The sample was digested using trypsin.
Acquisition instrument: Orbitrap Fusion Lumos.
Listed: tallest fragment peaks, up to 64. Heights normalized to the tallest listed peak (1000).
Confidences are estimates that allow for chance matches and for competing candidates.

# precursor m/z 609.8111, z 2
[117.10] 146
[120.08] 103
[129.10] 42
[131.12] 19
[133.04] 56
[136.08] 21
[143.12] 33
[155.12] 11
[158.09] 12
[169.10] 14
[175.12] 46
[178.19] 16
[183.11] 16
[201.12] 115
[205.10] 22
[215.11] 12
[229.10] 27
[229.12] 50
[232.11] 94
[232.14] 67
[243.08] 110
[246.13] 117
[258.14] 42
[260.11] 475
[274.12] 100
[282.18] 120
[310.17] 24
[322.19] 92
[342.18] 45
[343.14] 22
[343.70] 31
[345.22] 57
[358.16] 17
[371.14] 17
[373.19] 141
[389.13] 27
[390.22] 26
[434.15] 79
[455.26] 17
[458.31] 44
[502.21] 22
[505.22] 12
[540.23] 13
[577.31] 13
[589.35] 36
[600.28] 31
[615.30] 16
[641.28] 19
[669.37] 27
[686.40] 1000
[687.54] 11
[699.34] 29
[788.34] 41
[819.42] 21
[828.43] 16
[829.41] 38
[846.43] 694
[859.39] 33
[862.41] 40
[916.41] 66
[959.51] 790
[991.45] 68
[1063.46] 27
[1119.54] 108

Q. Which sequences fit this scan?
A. VC(+57.02)LC(+57.02)PMIIGR, 99%

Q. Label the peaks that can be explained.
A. 686.40: y6 | 959.51: y8 | 846.43: y7 | 260.11: b2 | 373.19: b3 | 246.13: int. C(+57.02)L-CO | 1119.54: y9 | 274.12: int. C(+57.02)L | 232.11: a2 | 434.15: int. C(+57.02)LC(+57.02) | 232.14: y2 | 345.22: y3 | 133.04: Imm-C(cam) | 175.12: y1 | 342.18: int. PMI | 458.31: y4 | 829.41: y7-NH3 | 589.35: y5 | 343.70: y6²⁺ | 229.10: int. PM | 669.37: y6-NH3 | 389.13: int. C(+57.02)PM | 502.21: int. LC(+57.02)PM | 455.26: int. PMII | 215.11: y2-NH3 | 158.09: y1-NH3

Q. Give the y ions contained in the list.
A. y1, y2, y3, y4, y5, y6, y7, y8 and y9.

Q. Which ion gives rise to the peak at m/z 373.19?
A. That's b3 at m/z 373.19, in other words the first 3 residues (VCL), charge 1+.

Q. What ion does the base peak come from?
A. m/z 686.40, ion y6, the last 6 residues (PMIIGR), charge 1+.

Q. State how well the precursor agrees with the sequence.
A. Referenced to the computed m/z of 609.8114, the error is -0.5 ppm.